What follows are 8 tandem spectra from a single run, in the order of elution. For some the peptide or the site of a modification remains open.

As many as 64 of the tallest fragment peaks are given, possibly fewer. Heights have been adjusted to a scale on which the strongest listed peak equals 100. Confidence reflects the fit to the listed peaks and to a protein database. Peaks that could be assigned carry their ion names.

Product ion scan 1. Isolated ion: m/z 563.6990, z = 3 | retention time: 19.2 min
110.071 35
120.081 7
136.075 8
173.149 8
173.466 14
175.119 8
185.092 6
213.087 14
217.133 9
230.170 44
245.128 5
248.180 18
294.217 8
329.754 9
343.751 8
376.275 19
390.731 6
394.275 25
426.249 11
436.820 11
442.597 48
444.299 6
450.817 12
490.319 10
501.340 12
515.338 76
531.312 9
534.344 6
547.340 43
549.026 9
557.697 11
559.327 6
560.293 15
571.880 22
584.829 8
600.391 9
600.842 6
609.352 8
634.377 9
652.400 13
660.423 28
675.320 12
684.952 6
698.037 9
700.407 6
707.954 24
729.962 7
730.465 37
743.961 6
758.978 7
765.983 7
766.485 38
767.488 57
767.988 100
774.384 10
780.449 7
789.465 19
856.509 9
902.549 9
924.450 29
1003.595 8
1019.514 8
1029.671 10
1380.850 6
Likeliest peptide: unidentified

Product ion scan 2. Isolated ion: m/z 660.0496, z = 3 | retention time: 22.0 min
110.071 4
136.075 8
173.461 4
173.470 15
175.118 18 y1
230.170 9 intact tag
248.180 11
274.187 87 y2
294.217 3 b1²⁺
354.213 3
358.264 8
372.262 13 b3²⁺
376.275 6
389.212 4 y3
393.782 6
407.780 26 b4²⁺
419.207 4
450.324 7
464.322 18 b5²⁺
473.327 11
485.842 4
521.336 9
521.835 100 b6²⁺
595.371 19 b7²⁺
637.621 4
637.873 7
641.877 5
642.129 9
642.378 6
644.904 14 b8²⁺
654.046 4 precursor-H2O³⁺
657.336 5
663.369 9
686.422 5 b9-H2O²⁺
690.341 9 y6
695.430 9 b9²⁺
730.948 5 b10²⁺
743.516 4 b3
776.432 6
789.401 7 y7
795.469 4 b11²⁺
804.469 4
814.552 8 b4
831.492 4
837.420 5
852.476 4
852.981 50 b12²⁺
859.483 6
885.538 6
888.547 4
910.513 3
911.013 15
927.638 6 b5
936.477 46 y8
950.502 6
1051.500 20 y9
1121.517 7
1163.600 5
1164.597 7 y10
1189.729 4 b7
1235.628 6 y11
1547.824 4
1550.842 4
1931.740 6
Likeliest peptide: (+229.16)-K(+229.16)GVAIN(+0.98)FVTAEDVR
Estimated confidence: 99%
Modifications: a TMT 6/10/11-plex tag on the N-terminus, a TMT 6/10/11-plex tag on K1 and deamidation on N6 | Formula: C83[13C]8H150N20[15N]2O26 | Calculated monoisotopic mass: 1977.1301 Da | Error: -1.6 ppm | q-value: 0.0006 | Stretches of unproven order: G2-V3

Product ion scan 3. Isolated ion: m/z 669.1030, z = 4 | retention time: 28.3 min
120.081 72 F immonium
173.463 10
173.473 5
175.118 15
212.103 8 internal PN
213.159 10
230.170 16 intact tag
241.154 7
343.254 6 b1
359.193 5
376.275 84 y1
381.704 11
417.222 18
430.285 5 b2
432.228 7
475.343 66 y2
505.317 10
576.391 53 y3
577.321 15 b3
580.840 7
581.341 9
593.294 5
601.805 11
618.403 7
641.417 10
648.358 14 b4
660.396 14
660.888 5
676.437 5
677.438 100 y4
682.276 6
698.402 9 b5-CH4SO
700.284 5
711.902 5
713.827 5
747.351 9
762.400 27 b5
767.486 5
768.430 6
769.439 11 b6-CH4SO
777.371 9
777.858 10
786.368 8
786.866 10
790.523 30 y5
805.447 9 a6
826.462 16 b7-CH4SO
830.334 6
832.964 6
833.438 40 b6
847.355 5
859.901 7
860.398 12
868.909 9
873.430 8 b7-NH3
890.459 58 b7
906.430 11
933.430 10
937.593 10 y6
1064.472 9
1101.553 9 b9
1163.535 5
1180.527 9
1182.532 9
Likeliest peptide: (+229.16)-LSM(+15.99)ANAGPNTN(+0.98)GSQFFITTVK(+229.16)
Estimated confidence: 85%
Modifications: a TMT 6/10/11-plex tag on the N-terminus, oxidation on M3, deamidation on N11 and a TMT 6/10/11-plex tag on K21 | Formula: C112[13C]8H191N27[15N]2O37S | Calculated monoisotopic mass: 2672.3885 Da | Error: -2.1 ppm | Stretches of unproven order: P8-N9, T10-F15

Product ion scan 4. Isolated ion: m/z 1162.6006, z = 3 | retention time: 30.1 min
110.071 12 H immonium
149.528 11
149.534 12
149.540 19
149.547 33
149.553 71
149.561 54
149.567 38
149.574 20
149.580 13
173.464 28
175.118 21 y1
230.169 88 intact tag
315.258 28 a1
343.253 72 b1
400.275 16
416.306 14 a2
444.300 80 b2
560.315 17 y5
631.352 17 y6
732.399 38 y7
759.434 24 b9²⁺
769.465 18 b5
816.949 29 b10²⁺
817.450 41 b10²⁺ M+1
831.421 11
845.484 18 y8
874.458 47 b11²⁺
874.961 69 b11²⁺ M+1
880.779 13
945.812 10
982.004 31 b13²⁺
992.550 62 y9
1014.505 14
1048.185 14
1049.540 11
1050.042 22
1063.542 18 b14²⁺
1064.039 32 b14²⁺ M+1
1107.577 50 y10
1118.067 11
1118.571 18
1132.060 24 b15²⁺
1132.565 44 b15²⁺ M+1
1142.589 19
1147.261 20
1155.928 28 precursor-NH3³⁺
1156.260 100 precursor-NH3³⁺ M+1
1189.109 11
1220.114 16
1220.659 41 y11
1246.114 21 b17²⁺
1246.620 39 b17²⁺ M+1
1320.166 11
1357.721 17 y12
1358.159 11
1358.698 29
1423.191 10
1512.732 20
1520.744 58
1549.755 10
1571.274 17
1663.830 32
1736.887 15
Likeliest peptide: (+229.16)-LTPVEFEK(+229.16)DDDTNYHIDFITAASNLR isolated at M+3
Estimated confidence: 90%
Also possible: (+229.16)-LTPVEFEK(+229.16)DDDTN(+0.98)YHIDFITAASNLR isolated at M+2 (confidence 5%)
Modifications: a TMT 6/10/11-plex tag on the N-terminus and a TMT 6/10/11-plex tag on K8 | Formula: C150[13C]8H242N36[15N]2O50 | Calculated monoisotopic mass: 3481.7771 Da | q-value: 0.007 | Stretches of unproven order: P3-E5, F6-D9, T12-N13, A22-L25

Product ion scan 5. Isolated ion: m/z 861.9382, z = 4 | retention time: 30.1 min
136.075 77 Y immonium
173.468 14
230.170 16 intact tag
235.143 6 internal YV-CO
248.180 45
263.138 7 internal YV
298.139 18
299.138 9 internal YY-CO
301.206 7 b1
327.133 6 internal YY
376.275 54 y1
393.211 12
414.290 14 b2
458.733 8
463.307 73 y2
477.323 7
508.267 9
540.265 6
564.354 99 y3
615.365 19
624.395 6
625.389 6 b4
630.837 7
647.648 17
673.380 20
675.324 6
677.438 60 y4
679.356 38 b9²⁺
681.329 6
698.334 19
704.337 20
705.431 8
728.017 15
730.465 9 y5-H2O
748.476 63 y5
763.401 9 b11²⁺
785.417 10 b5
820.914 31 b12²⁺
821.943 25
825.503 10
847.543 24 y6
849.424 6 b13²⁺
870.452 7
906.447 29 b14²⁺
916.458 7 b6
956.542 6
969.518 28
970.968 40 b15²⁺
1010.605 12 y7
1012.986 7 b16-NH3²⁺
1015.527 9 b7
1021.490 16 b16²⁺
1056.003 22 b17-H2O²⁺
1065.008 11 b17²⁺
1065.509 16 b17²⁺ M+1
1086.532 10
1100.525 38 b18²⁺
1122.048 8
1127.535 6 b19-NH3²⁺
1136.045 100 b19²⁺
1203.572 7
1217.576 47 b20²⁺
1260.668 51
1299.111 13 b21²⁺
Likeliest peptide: (+229.16)-ALPNC(+57.02)MVWRPADGNETSAAYYVALTSK(+229.16) isolated at M+1
Estimated confidence: 99%
Modifications: a TMT 6/10/11-plex tag on the N-terminus, carbamidomethylation on C5 and a TMT 6/10/11-plex tag on K27 | Formula: C147[13C]8H241N37[15N]2O45S2 | Calculated monoisotopic mass: 3442.7419 Da | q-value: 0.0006 | Stretches of unproven order: P3-N4, W8-R9, P10-A11

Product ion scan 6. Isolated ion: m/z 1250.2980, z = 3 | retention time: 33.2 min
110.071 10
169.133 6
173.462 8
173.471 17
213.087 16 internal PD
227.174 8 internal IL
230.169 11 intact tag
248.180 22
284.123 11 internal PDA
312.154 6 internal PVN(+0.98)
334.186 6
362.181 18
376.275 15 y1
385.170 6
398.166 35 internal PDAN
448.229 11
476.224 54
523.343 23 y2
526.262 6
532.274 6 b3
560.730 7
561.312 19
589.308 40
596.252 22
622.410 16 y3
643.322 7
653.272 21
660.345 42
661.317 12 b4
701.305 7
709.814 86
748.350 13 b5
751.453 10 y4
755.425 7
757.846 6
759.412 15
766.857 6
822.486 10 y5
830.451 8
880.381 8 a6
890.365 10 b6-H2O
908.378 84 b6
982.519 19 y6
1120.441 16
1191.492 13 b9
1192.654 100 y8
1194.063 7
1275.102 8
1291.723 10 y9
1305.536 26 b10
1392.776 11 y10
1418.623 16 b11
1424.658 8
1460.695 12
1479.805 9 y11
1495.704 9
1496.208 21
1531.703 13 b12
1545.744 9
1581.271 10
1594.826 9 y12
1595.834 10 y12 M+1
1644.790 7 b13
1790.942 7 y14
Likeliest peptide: (+229.16)-AC(+57.02)AESC(+57.02)PDANILIISNPVN(+0.98)STVPIC(+57.02)AEVFK(+229.16)
Estimated confidence: 85%
Modifications: a TMT 6/10/11-plex tag on the N-terminus, carbamidomethylation on C2, carbamidomethylation on C6, deamidation on N19, carbamidomethylation on C25 and a TMT 6/10/11-plex tag on K30 | Formula: C157[13C]8H268N38[15N]2O52S3 | Calculated monoisotopic mass: 3747.8928 Da | Error: -5.5 ppm | Stretches of unproven order: A1-A3, P7-A9, I14-N16, P17-V18, P23-I24

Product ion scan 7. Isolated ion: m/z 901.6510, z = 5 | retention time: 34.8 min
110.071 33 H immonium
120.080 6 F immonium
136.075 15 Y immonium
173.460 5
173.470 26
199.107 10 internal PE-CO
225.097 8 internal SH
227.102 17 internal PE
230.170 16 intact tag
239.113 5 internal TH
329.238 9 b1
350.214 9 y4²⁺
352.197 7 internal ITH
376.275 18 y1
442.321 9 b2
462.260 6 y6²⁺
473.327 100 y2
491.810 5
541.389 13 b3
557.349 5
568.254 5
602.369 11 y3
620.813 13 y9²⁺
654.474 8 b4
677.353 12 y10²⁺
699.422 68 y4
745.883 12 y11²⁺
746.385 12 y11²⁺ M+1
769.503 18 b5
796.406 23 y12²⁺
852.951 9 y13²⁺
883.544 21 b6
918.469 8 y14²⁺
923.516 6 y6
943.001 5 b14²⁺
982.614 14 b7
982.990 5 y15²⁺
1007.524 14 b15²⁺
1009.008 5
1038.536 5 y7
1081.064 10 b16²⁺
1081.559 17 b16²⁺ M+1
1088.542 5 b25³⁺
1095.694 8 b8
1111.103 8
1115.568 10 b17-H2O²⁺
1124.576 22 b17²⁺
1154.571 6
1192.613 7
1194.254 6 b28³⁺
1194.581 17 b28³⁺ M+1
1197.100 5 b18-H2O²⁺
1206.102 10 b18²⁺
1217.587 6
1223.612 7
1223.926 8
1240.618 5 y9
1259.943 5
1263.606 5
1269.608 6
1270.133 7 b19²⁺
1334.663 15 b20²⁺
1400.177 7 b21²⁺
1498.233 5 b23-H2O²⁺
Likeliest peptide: (+229.16)-VLVLDNVIQC(+57.02)TERDEFSYQEMITHLAMN(+0.98)SHPEPK(+229.16) isolated at M+1
Estimated confidence: 90%
Modifications: a TMT 6/10/11-plex tag on the N-terminus, carbamidomethylation on C10, deamidation on N28 and a TMT 6/10/11-plex tag on K34 | Formula: C191[13C]8H314N48[15N]2O62S3 | Calculated monoisotopic mass: 4502.2326 Da | Stretches of unproven order: Q9-D14, A26-M27, S29-H30

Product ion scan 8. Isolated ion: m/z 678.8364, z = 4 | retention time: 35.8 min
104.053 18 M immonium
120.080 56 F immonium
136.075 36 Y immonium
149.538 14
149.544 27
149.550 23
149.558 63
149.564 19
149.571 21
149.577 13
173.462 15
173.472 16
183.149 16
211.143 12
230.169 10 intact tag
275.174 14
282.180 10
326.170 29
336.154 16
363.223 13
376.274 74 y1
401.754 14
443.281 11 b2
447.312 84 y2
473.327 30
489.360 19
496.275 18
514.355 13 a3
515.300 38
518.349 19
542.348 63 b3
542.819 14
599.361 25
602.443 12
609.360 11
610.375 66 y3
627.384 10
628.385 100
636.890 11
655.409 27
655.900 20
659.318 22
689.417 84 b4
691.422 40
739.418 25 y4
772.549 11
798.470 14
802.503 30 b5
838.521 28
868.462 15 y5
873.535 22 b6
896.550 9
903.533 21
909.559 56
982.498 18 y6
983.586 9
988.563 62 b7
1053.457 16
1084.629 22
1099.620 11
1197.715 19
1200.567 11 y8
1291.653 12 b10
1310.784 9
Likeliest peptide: (+229.16)-VNVFLADMGDFASMNEEYAK(+229.16) isolated at M+3
Estimated confidence: 98%
Modifications: a TMT 6/10/11-plex tag on the N-terminus and a TMT 6/10/11-plex tag on K20 | Formula: C115[13C]8H187N25[15N]2O37S2 | Calculated monoisotopic mass: 2708.3232 Da | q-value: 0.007 | Stretches of unproven order: V1-N2, M8-D10, F11-A12, S13-M14

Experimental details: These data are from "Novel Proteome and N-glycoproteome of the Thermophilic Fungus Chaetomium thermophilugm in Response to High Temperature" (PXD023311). The sample was obtained from Thermochaetoides thermophila. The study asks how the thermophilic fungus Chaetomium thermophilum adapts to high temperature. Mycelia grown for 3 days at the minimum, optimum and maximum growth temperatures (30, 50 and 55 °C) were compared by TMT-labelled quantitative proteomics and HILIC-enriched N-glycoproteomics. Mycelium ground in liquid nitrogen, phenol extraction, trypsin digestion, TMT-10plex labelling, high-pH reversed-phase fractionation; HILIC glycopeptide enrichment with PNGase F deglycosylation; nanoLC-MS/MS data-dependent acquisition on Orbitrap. Recorded for this sample: strain: CGMCC 3.17990; material: mycelium; medium: CCM medium; time: 3 days growth; temperature: 30, 50 and 55 °C mixed in one TMT set; fraction: 1. Digestion was done with trypsin. MS/MS on Q Exactive Plus, fragmentation by HCD.